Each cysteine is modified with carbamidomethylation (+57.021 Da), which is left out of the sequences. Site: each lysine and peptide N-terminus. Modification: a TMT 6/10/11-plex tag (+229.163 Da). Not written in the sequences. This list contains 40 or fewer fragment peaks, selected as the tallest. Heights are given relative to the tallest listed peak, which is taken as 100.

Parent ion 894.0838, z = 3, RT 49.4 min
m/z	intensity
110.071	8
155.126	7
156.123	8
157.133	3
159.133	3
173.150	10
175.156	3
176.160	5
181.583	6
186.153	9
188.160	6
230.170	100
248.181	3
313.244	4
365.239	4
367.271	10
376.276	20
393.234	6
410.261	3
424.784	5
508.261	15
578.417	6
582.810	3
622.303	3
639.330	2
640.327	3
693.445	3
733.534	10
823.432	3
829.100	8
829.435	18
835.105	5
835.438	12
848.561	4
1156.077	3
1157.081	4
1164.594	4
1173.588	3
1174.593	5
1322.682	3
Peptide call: YDNKS(ph)DDT(ph)CDDKK (almost certain, 99%)
Monoisotopic mass: 2679.2312 Da
Mass error: -0.6 ppm
Cleavages seen: 6 of 12
Source protein: Uncharacterized protein (PF3D7_0515400, C0H4E0)
Location: 231-243
Organism: Plasmodium falciparum
Precursor neutral mass: 2679.230 Da
Order not fixed by the main ion series: K4-D10
What each peak is:
110.071	8	unassigned
155.126	7	unassigned
156.123	8	unassigned
157.133	3	unassigned
159.133	3	unassigned
173.150	10	unassigned
175.156	3	unassigned
176.160	5	unassigned
181.583	6	unassigned
186.153	9	unassigned
188.160	6	unassigned
230.170	100	tag ion
248.181	3	unassigned
313.244	4	unassigned
365.239	4	a1
367.271	10	y2 2+
376.276	20	y1
393.234	6	b1
410.261	3	unassigned
424.784	5	y3 2+
508.261	15	b2
578.417	6	unassigned
582.810	3	unassigned
622.303	3	b3
639.330	2	unassigned
640.327	3	unassigned
693.445	3	unassigned
733.534	10	y2
823.432	3	unassigned
829.100	8	unassigned
829.435	18	unassigned
835.105	5	unassigned
835.438	12	unassigned
848.561	4	y3
1156.077	3	unassigned
1157.081	4	unassigned
1164.594	4	unassigned
1173.588	3	unassigned
1174.593	5	unassigned
1322.682	3	unassigned

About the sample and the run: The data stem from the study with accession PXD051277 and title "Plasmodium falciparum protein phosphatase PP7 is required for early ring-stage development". Source species: Plasmodium falciparum 3D7. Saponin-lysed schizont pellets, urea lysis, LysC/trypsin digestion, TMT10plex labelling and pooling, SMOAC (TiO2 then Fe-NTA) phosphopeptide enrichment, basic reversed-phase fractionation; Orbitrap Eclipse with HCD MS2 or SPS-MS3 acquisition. Sample conditions: strain: 3D7 DiCre PP7-HA:loxP; material: schizonts (saponin-lysed parasite pellet); medium: RPMI 1640 with Albumax II in human erythrocytes; extract: SMOAC phosphopeptide enrichment, basic reversed-phase fractionation; tmt channels: vehicle (DMSO) vs rapamycin-induced PP7 disruption, 5 each; fraction: fraction 4. Protease for the digest: trypsin. Fragmentation: HCD; instrument: Orbitrap Eclipse.